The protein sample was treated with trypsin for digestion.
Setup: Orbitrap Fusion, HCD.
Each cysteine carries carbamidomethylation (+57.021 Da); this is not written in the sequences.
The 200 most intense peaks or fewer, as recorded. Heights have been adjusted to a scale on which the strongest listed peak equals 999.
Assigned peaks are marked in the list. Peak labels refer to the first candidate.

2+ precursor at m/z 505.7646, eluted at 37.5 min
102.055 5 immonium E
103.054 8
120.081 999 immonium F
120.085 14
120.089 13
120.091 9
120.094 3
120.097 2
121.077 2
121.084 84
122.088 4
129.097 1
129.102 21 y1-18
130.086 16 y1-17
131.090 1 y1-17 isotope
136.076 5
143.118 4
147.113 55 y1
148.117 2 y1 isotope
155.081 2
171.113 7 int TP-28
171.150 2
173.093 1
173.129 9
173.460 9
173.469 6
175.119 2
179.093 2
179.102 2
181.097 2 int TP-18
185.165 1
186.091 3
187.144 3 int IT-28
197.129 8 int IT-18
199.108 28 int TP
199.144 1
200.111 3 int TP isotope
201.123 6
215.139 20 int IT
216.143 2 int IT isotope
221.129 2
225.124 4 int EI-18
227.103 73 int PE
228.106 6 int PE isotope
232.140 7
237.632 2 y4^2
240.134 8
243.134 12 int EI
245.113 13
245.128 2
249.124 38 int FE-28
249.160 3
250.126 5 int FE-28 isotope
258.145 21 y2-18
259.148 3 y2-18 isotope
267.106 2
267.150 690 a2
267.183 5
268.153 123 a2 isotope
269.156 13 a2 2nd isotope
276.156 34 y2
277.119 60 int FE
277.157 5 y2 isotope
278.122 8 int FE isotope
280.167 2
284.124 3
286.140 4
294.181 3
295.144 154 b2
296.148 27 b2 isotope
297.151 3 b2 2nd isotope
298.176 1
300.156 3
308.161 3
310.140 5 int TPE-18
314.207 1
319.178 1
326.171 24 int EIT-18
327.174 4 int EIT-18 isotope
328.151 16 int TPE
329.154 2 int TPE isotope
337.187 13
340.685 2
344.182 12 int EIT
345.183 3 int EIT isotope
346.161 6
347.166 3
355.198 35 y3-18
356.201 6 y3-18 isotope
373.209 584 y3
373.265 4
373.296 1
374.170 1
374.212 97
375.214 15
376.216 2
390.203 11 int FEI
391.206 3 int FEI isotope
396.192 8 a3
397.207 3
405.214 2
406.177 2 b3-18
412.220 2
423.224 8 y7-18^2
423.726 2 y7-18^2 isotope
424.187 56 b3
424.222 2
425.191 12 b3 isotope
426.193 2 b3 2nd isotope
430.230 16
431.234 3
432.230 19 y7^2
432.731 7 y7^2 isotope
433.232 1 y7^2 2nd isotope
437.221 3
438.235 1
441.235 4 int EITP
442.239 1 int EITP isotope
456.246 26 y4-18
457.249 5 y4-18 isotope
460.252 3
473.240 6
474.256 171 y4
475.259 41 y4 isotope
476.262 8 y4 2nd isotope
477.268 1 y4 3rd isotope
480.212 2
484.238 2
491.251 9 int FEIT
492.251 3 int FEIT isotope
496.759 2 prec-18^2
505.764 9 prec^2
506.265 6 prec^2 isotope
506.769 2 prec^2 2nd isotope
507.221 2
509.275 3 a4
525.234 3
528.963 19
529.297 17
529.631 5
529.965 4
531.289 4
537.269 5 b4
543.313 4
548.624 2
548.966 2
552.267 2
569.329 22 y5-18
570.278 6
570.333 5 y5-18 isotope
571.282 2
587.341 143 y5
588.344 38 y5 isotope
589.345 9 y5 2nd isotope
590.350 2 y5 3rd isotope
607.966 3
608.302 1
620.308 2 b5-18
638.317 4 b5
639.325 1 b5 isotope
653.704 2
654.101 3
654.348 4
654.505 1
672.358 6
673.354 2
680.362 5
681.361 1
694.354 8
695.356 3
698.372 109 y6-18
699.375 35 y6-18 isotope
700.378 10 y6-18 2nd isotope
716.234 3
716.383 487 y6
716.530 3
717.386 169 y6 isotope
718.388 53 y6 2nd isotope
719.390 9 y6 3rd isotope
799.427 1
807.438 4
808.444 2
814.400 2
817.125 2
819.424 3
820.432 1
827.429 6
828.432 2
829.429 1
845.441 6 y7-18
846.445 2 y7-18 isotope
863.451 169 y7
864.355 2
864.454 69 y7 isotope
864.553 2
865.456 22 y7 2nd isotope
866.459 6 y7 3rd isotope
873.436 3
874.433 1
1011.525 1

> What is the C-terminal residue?
K, lysine.

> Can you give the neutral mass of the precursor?
The expression (m/z − 1.00728) × 2 evaluates to 1009.515 Da.

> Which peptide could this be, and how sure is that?
FFEITPEK, probability 0.99